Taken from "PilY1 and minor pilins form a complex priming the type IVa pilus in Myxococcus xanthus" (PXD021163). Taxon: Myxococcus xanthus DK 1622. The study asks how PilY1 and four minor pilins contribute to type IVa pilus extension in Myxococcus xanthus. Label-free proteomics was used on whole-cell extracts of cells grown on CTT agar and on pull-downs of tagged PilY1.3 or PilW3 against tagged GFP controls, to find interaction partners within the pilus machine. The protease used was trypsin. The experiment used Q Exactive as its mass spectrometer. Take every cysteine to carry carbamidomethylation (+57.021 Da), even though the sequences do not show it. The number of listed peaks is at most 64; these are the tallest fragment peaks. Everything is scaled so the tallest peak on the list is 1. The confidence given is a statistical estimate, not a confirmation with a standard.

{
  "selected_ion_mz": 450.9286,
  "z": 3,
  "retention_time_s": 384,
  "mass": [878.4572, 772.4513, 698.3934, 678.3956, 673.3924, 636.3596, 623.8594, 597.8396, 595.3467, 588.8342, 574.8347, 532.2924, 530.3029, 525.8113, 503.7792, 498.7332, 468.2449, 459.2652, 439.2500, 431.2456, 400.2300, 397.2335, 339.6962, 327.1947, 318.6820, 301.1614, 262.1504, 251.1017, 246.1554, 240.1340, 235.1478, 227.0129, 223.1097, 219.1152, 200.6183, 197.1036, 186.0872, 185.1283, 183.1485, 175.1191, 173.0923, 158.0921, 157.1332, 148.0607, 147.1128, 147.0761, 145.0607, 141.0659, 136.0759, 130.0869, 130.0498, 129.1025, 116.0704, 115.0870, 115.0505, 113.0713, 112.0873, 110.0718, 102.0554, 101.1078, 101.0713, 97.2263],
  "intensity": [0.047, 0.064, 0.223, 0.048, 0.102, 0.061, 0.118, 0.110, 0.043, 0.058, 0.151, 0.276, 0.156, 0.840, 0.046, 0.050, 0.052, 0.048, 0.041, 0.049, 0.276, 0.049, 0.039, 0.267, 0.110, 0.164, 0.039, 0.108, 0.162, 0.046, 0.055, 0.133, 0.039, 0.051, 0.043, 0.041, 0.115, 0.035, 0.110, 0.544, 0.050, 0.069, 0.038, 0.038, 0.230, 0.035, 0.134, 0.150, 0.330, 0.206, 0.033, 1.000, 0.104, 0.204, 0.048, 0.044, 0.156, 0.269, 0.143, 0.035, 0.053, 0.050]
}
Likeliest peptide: SGRPVRPAANGLR
Match confidence: 99%
Modified residues: none | Theoretical neutral mass: 1349.7640 Da | Error: -0.0 ppm | Species: Myxococcus xanthus | Neutral mass: 1349.764 Da | Order not fixed by the main ion series: S1-G2, P4-R6, P7-A8
Matched peaks: {"R-NH3 immonium": 112.0873, "b2": 145.0607, "y1-NH3": 158.0921, "y1": 175.1191, "internal PAA": 240.1340, "b3": 301.1614, "b6-NH3++": 318.6820, "b6++": 327.1947, "y4": 459.2652, "b10++": 503.7792, "y10++": 525.8113, "y5": 530.3029, "b11++": 532.2924, "b12++": 588.8342, "y11-NH3++": 595.3467, "y12-NH3++": 623.8594, "b6-NH3": 636.3596, "y7": 698.3934}